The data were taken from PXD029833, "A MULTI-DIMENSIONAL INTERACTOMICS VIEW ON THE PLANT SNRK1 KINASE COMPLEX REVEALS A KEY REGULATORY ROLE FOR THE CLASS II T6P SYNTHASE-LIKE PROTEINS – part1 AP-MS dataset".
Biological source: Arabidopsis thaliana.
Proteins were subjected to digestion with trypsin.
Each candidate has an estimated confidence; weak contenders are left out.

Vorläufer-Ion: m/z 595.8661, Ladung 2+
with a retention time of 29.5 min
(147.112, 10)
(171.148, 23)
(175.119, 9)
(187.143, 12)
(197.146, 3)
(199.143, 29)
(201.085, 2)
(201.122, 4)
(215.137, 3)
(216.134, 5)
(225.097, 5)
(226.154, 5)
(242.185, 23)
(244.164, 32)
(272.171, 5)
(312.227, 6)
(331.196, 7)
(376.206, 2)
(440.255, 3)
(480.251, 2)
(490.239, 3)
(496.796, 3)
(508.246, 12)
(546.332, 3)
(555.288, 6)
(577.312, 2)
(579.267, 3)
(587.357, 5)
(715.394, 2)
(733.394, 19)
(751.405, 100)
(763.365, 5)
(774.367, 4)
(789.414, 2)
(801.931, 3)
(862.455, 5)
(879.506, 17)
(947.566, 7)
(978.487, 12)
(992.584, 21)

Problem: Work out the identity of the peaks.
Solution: 147.112 (y1) | 244.164 (y2) | 331.196 (y3) | 555.288 (y5) | 751.405 (y7) | 376.206 (y7^2) | 879.506 (y8) | 440.255 (y8^2) | 992.584 (y9) | 496.796 (y9^2) | 546.332 (y10^2) | 199.143 (b2) | 312.227 (b3) | 947.566 (b9) | 226.154 (y2-18) | 733.394 (y7-18) | 171.148 (a2) | 225.097 (int(SH)) | 242.185 (int(LK)) | 508.246 (int(PVSHS))

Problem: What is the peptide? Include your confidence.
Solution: VVLKPVSHSPK 99%

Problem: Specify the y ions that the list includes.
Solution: y1, y2, y3, y5, y7, y8, y9 and y10.